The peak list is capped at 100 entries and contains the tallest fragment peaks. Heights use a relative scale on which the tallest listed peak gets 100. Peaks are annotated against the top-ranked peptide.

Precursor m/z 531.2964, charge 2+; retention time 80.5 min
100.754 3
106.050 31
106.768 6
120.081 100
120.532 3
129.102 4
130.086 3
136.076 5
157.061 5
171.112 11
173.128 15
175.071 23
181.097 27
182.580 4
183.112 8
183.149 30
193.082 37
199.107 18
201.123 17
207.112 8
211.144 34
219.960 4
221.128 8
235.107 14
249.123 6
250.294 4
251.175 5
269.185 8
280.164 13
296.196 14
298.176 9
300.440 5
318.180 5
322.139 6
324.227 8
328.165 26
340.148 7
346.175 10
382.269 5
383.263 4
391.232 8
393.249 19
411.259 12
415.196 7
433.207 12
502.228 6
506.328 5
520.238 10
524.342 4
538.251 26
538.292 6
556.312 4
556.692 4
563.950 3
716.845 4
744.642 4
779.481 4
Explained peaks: 106.05 y(1); 193.08 y(2); 340.15 y(3); 538.25 y(5); 201.12 b(2); 411.26 b(4); 524.34 b(5); 175.07 y(2)-H2O; 322.14 y(3)-H2O; 520.24 y(5)-H2O; 183.11 b(2)-H2O; 296.20 b(3)-H2O; 393.25 b(4)-H2O; 506.33 b(5)-H2O; 173.13 a(2); 383.26 a(4); 171.11 PT-CO internal; 181.10 PT-H2O internal; 183.15 LP-CO internal; 199.11 PT internal; 207.11 FS-CO internal; 211.14 LP internal; 221.13 TF-CO internal; 235.11 FS internal; 249.12 TF internal; 280.16 SLP-H2O internal; 298.18 SLP internal; 324.23 LPL internal; 328.17 PTF-H2O internal; 346.18 PTF internal; 433.21 PTFS internal; 556.31 PLPTF internal; 120.08 Imm-F
First choice: ISLPLPTFSS
Confidence: 0.98
Not ruled out: nothing close
Formula: C50H80N10O15 | Share of listed intensity explained: 84% | Bond coverage: 6 of 9 | Organism: Mus musculus | Precursor neutral mass: 1060.578 Da | Order not fixed by the main ion series: I1-S2, L3-P4, P6-T7

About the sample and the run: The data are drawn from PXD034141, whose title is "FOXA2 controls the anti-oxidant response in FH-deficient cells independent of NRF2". Source species: Mus musculus. Conditions of this sample: strain: Fh1-/- clone 1 cell line; material: cells; genotype: Fh1 knockout; time: 48 hours culture; extract: RIME immunoprecipitation, on-bead tryptic digest. The proteins had been digested by trypsin. Acquisition: HCD on Q Exactive HF.